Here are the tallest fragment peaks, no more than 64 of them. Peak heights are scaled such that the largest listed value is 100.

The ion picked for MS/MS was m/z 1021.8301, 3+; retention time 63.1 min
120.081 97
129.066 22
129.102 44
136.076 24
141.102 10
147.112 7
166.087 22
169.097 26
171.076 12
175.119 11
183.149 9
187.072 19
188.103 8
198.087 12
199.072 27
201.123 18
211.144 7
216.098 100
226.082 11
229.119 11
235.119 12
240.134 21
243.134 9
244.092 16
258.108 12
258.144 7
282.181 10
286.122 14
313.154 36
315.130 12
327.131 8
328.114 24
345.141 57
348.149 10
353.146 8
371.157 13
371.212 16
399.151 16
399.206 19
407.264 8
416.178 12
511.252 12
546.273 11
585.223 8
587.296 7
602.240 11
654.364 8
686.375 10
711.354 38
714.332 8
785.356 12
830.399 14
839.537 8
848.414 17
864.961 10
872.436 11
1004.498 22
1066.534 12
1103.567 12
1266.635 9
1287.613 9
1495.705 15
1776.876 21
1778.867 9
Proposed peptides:
- TNEAGEVDLEKTPALGGDYVGVHPMGLFF: 0.90
Elemental formula: C138H207N33O44S
Theoretical neutral mass: 3062.4695 Da
Precursor mass error: -0.3 ppm
Explained intensity: 77%
Bonds covered: 13 of 28
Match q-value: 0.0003
Precursor neutral mass: 3062.468 Da
Peptide ends: one end was not made by the enzyme
Stretches of unproven order: T1-N2, G5-E6, V7-T12, P13-L15, G16-D18, G21-V22, P24-L27
Ions assigned:
m/z 120.081: imm(F)
m/z 129.066: internal-AG
m/z 136.076: imm(Y)
m/z 141.102: internal-PA-CO
m/z 166.087: y1
m/z 169.097: internal-PA
m/z 187.072: internal-GE
m/z 188.103: a2
m/z 198.087: b2-H2O
m/z 199.072: b2-NH3
m/z 201.123: internal-EV-CO
m/z 216.098: b2
m/z 226.082: internal-NE-H2O
m/z 229.119: internal-EV
m/z 235.119: internal-HP
m/z 240.134: internal-EK-H2O
m/z 243.134: internal-LE
m/z 244.092: internal-NE
m/z 258.108: internal-EAG
m/z 258.144: internal-EK
m/z 282.181: internal-PAL
m/z 286.122: internal-PMG
m/z 313.154: y2
m/z 315.130: internal-NEA
m/z 327.131: b3-H2O
m/z 328.114: b3-NH3
m/z 345.141: b3
m/z 399.151: b4-NH3
m/z 399.206: internal-PMGL
m/z 416.178: b4
m/z 511.252: internal-PALGGD
m/z 546.273: internal-PMGLF
m/z 602.240: b6
m/z 711.354: y6
m/z 848.414: y7
m/z 1004.498: y9
m/z 1103.567: y10
m/z 1266.635: y11
m/z 1287.613: b12
m/z 1495.705: y14
m/z 1776.876: y17

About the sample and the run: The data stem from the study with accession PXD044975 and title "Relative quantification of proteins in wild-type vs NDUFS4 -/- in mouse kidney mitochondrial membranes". The sample was obtained from Mus musculus. Recorded for this sample: material: kidney mitochondrial membranes; genotype: wild type; health: healthy; time: age 4-5 weeks. The proteins had been digested by trypsin. Fragment spectra were generated by HCD and measured on Q Exactive HF.